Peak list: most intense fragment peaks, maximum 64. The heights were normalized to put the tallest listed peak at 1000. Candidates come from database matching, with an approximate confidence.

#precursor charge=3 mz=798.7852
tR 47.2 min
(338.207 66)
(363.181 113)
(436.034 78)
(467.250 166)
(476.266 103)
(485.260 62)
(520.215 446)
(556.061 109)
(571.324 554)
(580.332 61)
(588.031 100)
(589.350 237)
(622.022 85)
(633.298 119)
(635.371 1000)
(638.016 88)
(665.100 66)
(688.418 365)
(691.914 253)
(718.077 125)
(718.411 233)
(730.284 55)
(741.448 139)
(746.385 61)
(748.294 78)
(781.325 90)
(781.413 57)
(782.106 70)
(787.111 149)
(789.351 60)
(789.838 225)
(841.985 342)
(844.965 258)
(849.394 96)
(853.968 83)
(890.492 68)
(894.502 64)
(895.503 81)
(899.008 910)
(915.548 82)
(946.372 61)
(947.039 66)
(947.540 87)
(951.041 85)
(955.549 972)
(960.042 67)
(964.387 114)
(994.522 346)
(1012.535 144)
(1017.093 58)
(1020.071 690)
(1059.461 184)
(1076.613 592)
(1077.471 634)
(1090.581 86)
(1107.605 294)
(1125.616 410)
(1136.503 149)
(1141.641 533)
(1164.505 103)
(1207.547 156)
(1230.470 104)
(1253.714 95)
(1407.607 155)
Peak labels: 338.207 = b3-H2O | 363.181 = y3 | 467.250 = b4-H2O | 476.266 = y4 | 485.260 = b4 | 571.324 = y10 2+ | 580.332 = b5-H2O | 589.350 = y5 | 635.371 = y11 2+ | 688.418 = y6 | 691.914 = y12 2+ | 718.077 = y19 3+ | 718.411 = y19 3+ 13C | 741.448 = y13 2+ | 781.413 = b7-H2O | 841.985 = y15 2+ | 844.965 = b15-H2O 2+ | 853.968 = b15 2+ | 890.492 = y16-NH3 2+ | 894.502 = b16-H2O 2+ | 899.008 = y16 2+ | 915.548 = y8 | 947.039 = y17-NH3 2+ | 947.540 = y17-NH3 2+ 13C | 951.041 = b17-H2O 2+ | 955.549 = y17 2+ | 960.042 = b17 2+ | 994.522 = b9-H2O | 1012.535 = b9 | 1020.071 = y18 2+ | 1076.613 = y19 2+ | 1107.605 = b10-H2O | 1125.616 = b10 | 1141.641 = y10 | 1253.714 = b11
Peptide call: ELLELNSNVIKPENIVLIGMR (prob. 99%)
PTMs: none; Chemical formula: C106H184N28O32S; Theoretical neutral mass: 2393.3352 Da; Mass error: -0.6 ppm; Bonds covered: 14 of 20; Order not shown by the fragments: E1-L2, S7-N8, P12-E13, N14-I15, G19-R21

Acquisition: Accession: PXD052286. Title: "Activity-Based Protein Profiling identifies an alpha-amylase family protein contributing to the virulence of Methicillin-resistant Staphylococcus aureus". Origin (species): Staphylococcus aureus. Experimental condition: strain: USA300 JE2; material: cells; medium: tryptic soy agar with 100 mM MgCl2; time: 24 h growth; extract: streptavidin enrichment of probe-labelled proteins. The enzyme used for digestion was trypsin. Which instrument and fragmentation? LTQ Orbitrap and CID.